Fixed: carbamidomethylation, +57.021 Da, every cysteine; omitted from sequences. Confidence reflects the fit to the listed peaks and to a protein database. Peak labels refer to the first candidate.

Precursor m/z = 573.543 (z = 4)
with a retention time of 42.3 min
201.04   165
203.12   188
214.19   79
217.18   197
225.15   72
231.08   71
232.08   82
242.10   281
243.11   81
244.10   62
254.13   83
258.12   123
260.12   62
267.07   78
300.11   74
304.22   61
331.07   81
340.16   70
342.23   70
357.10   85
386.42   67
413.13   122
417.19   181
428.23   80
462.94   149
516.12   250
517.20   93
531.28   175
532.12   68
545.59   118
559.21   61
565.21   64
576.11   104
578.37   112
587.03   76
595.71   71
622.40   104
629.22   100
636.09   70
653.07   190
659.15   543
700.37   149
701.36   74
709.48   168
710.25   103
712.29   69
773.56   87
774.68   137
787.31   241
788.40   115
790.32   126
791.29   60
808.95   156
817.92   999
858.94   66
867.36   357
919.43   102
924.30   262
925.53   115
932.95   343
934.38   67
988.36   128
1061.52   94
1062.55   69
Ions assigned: {"y2": 304.22, "y3": 417.19, "y4": 516.12, "y5": 629.22, "y6": 700.37, "y7": 787.31, "y8": 924.30, "y8 2+": 462.94, "y9": 1061.52, "y10 2+": 595.71, "y12 2+": 709.48, "y14 2+": 817.92, "y15 2+": 867.36, "y15 3+": 578.37, "y16 2+": 932.95, "b3": 300.11, "b4": 428.23, "b5": 559.21, "b9": 988.36, "y4 iso1": 517.20, "y6 iso1": 701.36, "y7 iso1": 788.40, "y9 iso1": 1062.55}
Proposed sequence: ADIQMVSENIEHHSAIVLER (0.99)
PTMs: none | Molecular formula: C97H159N29O33S | Calculated monoisotopic mass: 2290.1376 Da | Explained intensity: 47% | Cleavages seen: 15 of 19 | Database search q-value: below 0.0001 | From protein: S-alkylcysteine N-acetyltransferase (snaA, O34350) | Location: 40-59 | Species: Bacillus subtilis

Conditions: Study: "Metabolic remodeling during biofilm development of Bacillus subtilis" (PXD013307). The analysed material came from Bacillus subtilis subsp. subtilis NCIB 3610 = ATCC 6051 = DSM 10. Sample conditions: strain: NCIB 3610; material: pellicle biofilm cells; time: 32 h. Digestion protease: trypsin. Precursor fragmentation: HCD. Fragment tolerance: 0.5 m/z.